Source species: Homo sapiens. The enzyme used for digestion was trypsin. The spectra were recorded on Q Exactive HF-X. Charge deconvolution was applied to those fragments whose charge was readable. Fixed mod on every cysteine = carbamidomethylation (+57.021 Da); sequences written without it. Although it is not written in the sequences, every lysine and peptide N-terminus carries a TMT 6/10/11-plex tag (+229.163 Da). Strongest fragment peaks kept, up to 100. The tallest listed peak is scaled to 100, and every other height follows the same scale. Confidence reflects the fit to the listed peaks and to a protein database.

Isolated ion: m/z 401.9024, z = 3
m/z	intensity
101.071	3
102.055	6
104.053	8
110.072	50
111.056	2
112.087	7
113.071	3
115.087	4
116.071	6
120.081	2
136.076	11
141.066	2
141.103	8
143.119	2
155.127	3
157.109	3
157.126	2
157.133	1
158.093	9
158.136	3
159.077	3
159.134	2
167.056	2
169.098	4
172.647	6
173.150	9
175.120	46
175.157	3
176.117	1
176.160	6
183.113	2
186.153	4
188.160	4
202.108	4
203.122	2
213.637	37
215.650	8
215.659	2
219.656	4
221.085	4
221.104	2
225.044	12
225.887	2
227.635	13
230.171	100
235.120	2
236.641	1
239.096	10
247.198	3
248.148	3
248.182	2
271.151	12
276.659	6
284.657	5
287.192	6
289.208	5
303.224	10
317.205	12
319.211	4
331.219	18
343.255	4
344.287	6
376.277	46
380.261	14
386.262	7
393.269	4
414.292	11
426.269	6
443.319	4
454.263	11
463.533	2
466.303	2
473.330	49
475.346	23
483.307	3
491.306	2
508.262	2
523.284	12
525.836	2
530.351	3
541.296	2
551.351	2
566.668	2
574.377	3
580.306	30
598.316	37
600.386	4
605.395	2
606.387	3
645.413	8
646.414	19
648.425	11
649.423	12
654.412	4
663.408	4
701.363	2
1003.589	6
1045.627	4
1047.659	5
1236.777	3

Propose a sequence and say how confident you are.
SHSGMVK (confidence 98%)

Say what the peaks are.
104.053 immonium M, 110.072 immonium H, 227.635 b2++, 230.171 whole tag, 271.151 b3++, 289.208 a1, 317.205 b1, 376.277 y1, 426.269 a2, 454.263 b2, 475.346 y2, 523.284 b3-H2O, 541.296 b3, 580.306 b4-H2O, 598.316 b4, 606.387 y3, 663.408 y4